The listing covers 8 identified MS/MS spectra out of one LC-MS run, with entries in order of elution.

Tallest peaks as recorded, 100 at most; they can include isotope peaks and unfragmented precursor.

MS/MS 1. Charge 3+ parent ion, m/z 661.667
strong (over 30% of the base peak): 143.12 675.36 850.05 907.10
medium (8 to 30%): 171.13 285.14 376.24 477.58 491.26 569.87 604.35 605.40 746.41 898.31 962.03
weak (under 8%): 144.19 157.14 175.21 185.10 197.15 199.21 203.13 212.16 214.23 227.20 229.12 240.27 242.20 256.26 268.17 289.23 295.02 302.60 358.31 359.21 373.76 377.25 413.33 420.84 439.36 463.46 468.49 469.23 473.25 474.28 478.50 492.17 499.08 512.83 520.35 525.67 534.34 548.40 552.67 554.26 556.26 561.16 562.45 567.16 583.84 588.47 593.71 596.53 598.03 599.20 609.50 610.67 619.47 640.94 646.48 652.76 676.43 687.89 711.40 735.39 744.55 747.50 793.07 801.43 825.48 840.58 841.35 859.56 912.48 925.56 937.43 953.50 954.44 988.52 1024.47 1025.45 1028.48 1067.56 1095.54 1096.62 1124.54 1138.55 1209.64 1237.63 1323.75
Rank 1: AVNPNIRDDELAAIDSNR
Est. probability: 99%
Lower-ranked matches: -
Identified fragments:
y1 175.21
y3 376.24
y4 491.26
y5 604.35
y5++ 302.60
y6 675.36
y7 746.41
y8 859.56
y9 988.52
y12++ 687.89
y13++ 744.55
y14++ 801.43
y15++ 850.05
y16++ 907.10
b2 171.13
b3 285.14
b10 1124.54
y1-H2O 157.14
a2 143.12
y16-H2O++ or y16-NH3++ 898.31
y3 iso1 377.25
y4 iso1 492.17
y5 iso1 605.40
y6 iso1 676.43
y7 iso1 747.50

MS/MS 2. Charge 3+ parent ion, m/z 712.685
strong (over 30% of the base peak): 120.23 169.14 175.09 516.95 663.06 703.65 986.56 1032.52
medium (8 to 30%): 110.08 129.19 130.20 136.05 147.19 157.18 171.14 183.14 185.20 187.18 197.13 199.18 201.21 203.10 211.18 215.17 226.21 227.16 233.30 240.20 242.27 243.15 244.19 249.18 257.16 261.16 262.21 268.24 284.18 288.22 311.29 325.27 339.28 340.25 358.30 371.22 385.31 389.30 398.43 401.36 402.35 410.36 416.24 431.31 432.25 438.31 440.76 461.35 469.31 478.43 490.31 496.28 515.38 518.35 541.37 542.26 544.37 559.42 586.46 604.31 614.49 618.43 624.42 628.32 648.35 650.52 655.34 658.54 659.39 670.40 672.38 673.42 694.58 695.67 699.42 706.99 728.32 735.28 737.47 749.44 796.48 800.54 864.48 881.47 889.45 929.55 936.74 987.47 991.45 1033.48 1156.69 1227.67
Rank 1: ITSSQSMQQLPADMQTTLR
Est. probability: 99%
Lower-ranked matches: -
Identified fragments:
y1 175.09
y2 288.22
y4 490.31
y5 618.43
y6 749.44
y7 864.48
y9 1032.52
y9++ 516.95
b2 215.17
b6 604.31
b7 735.28
b9 991.45
b9++ 496.28
b13++ 694.58
b2-H2O 197.13
b3-H2O 284.18
a2 187.18
b4-H2O or y3-H2O 371.22
y3 or b4 389.30
precursor-H2O+++ 706.99
y9 iso1 1033.48

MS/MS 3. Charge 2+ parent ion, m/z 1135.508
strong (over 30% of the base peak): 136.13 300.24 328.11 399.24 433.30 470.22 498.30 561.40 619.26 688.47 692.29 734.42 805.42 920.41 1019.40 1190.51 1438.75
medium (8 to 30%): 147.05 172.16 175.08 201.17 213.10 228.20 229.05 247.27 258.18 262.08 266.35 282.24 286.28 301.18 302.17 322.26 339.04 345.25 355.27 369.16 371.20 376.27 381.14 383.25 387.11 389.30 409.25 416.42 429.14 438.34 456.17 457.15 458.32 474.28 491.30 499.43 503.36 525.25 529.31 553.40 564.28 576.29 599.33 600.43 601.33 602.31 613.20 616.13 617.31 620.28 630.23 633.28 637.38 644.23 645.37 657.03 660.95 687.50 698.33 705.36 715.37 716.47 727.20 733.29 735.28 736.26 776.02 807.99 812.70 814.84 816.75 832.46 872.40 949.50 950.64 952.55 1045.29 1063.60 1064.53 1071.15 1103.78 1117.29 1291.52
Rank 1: GNYPDDAVFTGNVDIMQGNSR
Est. probability: 99%
Lower-ranked matches: -
Identified fragments:
y1 175.08
y2 262.08
y3 376.27
y4 433.30
y5 561.40
y6 692.29
y7 805.42
y8 920.41
y9 1019.40
y11 1190.51
y12 1291.52
y13 1438.75
b2 172.16
b7 733.29
b8 832.46
b5-H2O 529.31
b6-H2O 644.23
b7-H2O 715.37
a7 705.36
imm(Y) 136.13

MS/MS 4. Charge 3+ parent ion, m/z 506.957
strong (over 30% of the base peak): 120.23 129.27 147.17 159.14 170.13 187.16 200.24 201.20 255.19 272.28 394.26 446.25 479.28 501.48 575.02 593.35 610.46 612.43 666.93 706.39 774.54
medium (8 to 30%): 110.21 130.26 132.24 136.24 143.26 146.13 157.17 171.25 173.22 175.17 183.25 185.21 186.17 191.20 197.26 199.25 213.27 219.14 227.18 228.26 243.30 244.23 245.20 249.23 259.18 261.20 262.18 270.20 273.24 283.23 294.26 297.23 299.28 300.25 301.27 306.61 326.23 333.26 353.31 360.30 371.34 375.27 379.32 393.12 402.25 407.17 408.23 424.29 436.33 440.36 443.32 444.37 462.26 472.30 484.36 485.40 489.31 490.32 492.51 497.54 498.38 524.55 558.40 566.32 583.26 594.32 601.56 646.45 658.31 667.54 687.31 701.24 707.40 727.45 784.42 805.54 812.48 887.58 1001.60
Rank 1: WLAFNIQRPVFK
Est. probability: 99%
Lower-ranked matches: -
Identified fragments:
y1 147.17
y2 294.26
y3 393.12
y5 646.45
y6 774.54
y7 887.58
y8 1001.60
y8++ 501.48
y9++ 575.02
y10++ 610.46
y11++ 666.93
b2 300.25
b3 371.34
y3-H2O 375.27
y4-H2O 472.30
a2 272.28
imm(F) 120.23
imm(W) 159.14

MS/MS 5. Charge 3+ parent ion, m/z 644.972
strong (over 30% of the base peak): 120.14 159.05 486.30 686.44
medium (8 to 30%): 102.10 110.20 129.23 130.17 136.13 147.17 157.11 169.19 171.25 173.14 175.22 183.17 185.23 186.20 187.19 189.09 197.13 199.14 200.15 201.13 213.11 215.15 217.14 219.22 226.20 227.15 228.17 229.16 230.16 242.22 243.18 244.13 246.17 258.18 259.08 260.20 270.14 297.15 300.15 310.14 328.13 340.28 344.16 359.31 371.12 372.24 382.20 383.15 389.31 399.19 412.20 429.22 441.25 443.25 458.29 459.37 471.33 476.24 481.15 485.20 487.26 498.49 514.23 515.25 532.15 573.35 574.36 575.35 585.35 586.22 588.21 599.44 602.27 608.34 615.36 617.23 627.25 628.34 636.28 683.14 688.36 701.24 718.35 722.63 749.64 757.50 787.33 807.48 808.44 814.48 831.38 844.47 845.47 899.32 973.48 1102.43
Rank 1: NGGDMGWLEESATVPELK
Est. probability: 99%
Lower-ranked matches: -
Identified fragments:
y1 147.17
y2 260.20
y3 389.31
y4 486.30
y5 585.35
y6 686.44
y7 757.50
y8 844.47
y9 973.48
y11++ 608.34
b3 229.16
b4 344.16
b6 532.15
b7 718.35
b8 831.38
y2-H2O 242.22
y2-NH3 243.18
a3 201.13
b7-NH3 or y12++ 701.24
imm(W) 159.05
y5 iso1 586.22
y8 iso1 845.47

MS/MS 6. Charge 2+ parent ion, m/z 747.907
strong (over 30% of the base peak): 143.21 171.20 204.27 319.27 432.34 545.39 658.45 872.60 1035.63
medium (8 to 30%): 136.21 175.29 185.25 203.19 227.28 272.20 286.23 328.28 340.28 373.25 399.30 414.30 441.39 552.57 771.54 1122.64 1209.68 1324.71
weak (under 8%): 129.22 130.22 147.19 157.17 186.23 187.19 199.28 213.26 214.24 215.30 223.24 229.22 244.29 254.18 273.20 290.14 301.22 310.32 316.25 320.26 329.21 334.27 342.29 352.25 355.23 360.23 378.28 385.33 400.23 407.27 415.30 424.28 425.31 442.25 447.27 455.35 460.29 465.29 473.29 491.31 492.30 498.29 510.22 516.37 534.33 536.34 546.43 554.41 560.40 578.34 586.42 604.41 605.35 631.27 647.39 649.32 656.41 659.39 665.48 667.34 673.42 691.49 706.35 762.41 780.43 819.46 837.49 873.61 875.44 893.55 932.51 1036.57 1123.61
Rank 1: GLDSSYTLILIDGK
Est. probability: 99%
Lower-ranked matches: -
Identified fragments:
y1 147.19
y2 204.27
y3 319.27
y4 432.34
y5 545.39
y6 658.45
y7 771.54
y8 872.60
y9 1035.63
y10 1122.64
y11 1209.68
y12 1324.71
b2 171.20
b3 286.23
b4 373.25
b5 460.29
b8 837.49
y1-H2O 129.22
y3-H2O 301.22
y4-H2O 414.30
b4-H2O 355.23
b7-H2O 706.35
b8-H2O 819.46
b9-H2O 932.51
a2 143.21
imm(Y) 136.21
y5 iso1 546.43
y6 iso1 659.39
y8 iso1 873.61
y9 iso1 1036.57
y10 iso1 1123.61

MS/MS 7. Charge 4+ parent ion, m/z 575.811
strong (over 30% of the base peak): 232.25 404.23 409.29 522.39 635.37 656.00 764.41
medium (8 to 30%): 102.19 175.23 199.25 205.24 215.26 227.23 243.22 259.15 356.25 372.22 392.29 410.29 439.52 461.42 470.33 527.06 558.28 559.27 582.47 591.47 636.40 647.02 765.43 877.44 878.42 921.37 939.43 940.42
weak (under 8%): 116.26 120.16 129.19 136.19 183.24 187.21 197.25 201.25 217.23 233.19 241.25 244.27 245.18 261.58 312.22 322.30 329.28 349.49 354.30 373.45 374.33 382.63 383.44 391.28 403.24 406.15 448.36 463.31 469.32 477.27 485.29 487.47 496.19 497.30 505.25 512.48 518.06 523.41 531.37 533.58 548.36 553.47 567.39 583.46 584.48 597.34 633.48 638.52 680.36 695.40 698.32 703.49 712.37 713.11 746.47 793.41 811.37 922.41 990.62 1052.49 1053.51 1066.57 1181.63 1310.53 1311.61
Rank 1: (ac)-TTNTHTLQIEEILELLPHR
Est. probability: 99%
Lower-ranked matches: -
Identified fragments:
y1 175.23
y2 312.22
y3 409.29
y3++ 205.24
y4 522.39
y5 635.37
y6 764.41
y7 877.44
y7++ 439.52
y8 990.62
b2 245.18
b5 597.34
b6 698.32
b7 811.37
b8 939.43
b8++ 470.33
b9 1052.49
b9++ 527.06
b10 1181.63
b10++ 591.47
b11 1310.53
b11++ 656.00
b12++ 712.37
y3-NH3 392.29
y6-H2O 746.47
b2-H2O 227.23
b10-H2O++ 582.47
b11-H2O++ 647.02
b8-H2O or y15++ 921.37
y3 iso1 410.29
y4 iso1 523.41
y5 iso1 636.40
y6 iso1 765.43
y7 iso1 878.42
b8 iso1 940.42
b9 iso1 1053.51
b11 iso1 1311.61

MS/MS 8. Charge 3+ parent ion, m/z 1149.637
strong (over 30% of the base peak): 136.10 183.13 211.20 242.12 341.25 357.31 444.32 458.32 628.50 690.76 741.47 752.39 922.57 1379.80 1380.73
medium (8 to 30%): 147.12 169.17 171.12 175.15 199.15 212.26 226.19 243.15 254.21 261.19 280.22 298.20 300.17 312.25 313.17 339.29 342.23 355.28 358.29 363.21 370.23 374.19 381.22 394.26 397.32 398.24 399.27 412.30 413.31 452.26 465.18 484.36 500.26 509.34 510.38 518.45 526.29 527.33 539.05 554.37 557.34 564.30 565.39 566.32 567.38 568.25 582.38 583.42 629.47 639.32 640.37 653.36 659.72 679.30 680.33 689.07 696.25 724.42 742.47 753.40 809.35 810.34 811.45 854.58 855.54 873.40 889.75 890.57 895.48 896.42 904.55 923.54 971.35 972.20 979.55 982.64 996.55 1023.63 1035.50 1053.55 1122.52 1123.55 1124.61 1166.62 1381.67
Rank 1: LQVPAGSVGIGGAQTGIYPLSTPGGWQLIGLTPLK
Est. probability: 99%
Lower-ranked matches: -
Identified fragments:
y1 147.12
y3 357.31
y4 458.32
y6 628.50
y7 741.47
y8 854.58
y9 982.64
y13 1379.80
y13++ 690.76
y17++ 889.75
y18++ 971.35
b2 242.12
b3 341.25
b5 509.34
b7 653.36
b8 752.39
b10 922.57
b11 979.55
y3-H2O 339.29
b10-H2O 904.55
y5-NH3 or b13++ 554.37
y7-NH3 or a8 724.42
imm(Y) 136.10
y3 iso1 358.29
y6 iso1 629.47
y7 iso1 742.47
y8 iso1 855.54
b10 iso1 923.54
y13 iso1 1380.73

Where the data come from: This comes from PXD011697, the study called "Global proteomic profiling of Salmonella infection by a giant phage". Experimental condition: organism: Salmonella enterica serovar Typhimurium; material: cells; medium: M9CA medium with glucose. Digest: trypsin. The peptides were measured on Orbitrap Fusion Lumos. MS2 resolution: low (0.5 m/z tolerance).